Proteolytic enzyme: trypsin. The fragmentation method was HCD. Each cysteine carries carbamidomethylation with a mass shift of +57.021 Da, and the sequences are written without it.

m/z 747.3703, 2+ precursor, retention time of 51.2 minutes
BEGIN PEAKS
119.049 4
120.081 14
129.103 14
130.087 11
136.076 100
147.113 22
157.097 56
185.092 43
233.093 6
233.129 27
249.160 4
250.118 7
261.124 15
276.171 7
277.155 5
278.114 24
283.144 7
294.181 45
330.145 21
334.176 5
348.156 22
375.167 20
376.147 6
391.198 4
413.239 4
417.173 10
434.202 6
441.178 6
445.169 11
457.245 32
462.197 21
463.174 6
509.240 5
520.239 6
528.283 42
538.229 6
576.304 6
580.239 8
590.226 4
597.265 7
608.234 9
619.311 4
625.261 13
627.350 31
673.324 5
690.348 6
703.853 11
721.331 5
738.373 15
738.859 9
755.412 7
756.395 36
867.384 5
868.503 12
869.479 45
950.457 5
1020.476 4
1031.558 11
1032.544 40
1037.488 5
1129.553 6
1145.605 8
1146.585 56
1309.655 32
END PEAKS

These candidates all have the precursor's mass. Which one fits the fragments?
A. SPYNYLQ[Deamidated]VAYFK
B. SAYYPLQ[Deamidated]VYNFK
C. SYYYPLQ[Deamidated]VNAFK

Best fit: A

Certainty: 0.99
Matched peaks: 136.076 Imm-Y | 157.097 a2 | 1146.585 y9 | 869.479 y7 | 294.181 y2 | 185.092 b2 | 528.283 y4 | 1032.544 y8 | 756.395 y6 | 457.245 y3 | 1309.655 y10 | 627.350 y5 | 233.129 internal PY-CO | 278.114 internal YN | 147.113 y1 | 348.156 b3 | 462.197 b4 | 330.145 b3-H2O | 375.167 internal PYN | 261.124 internal PY | 120.081 Imm-F | 129.103 y1-H2O | 625.261 b5 | 445.169 b4-NH3 | 703.853 y11++ | 130.087 y1-NH3 | 608.234 b5-NH3 | 738.859 precursor-NH3++ | 597.265 a5 | 250.118 internal YN-CO | 276.171 y2-H2O | 434.202 a4 | 520.239 internal NYLQ[Deamidated] | 538.229 internal PYNY | 441.178 internal YNY | 1129.553 y9-NH3 | 1037.488 b9 | 277.155 y2-NH3 | 867.384 b7 | 334.176 internal VAY | 413.239 internal LQ[Deamidated]VA | 391.198 internal NYL | 1020.476 b9-NH3